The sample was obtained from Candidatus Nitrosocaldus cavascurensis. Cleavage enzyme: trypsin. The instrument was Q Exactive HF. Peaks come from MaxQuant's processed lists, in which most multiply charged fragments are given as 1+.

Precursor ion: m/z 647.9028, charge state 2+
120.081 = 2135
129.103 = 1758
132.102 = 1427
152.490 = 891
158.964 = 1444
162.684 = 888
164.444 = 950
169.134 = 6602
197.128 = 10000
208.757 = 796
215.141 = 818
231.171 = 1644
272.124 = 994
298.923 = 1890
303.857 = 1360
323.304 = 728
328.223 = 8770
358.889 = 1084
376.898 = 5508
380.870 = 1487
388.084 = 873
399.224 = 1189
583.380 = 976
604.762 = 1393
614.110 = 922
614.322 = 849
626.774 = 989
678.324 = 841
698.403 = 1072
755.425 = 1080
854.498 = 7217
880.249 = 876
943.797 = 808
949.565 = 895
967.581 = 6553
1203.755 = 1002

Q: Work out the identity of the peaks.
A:
* 132.102 = y1
* 231.171 = y2
* 328.223 = y3
* 583.380 = b5
* 698.403 = b6
* 755.425 = b7
* 854.498 = b8
* 967.581 = b9
* 949.565 = b9-H2O
* 272.124 = VDG internal

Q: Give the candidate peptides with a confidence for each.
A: IKELVDGVIPVI
Est. probability: 0.99
Runners-up: n/a

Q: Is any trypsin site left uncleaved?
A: 1 in total, after K2.

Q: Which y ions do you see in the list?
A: y1, y2 and y3.

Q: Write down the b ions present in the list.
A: b5, b6, b7, b8 and b9.